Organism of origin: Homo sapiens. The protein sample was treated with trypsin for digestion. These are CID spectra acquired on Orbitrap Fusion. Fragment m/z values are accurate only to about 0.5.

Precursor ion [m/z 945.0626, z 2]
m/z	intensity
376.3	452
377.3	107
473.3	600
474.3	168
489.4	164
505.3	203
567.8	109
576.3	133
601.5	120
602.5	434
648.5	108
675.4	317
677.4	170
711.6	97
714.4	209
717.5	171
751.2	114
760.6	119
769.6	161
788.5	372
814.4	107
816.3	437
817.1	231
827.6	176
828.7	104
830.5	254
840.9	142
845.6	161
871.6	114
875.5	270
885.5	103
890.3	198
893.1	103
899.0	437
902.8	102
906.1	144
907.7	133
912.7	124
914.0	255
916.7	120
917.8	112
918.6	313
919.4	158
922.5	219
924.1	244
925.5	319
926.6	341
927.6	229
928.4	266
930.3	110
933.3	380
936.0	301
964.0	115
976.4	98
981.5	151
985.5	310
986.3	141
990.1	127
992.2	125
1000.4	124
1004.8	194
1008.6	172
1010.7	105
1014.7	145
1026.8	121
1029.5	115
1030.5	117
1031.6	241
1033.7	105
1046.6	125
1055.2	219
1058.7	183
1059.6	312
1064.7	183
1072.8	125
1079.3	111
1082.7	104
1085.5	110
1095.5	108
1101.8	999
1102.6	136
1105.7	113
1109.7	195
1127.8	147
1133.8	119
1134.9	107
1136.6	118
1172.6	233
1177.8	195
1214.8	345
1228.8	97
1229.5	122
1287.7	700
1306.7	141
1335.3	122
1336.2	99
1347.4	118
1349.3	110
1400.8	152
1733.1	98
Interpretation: (+229.16)-DC(+57.02)AVLSAIIDLIK(+229.16) 99%
Mods: a TMT 6/10/11-plex tag on the N-terminus, carbamidomethylation on C2 and a TMT 6/10/11-plex tag on K13
Formula: C79[13C]8H151N17[15N]2O24S
Monoisotopic mass: 1888.1109 Da
Bond coverage: 10 of 12
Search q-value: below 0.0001
Species: Homo sapiens
What each peak is:
y1: 376.3
y2: 489.4
y3: 602.5
y4: 717.5
y5: 830.5
y7: 1014.7
y8: 1101.8
y9: 1214.8
b2: 505.3
b3: 576.3
b4: 675.4
b5: 788.5
b6: 875.5
b8: 1059.6
b10: 1287.7
b11: 1400.8
y6-NH3: 926.6
b7-H2O: 928.4
p-H2O^2+: 936.0
y1 13C: 377.3
y6-NH3 13C: 927.6
y8 13C: 1102.6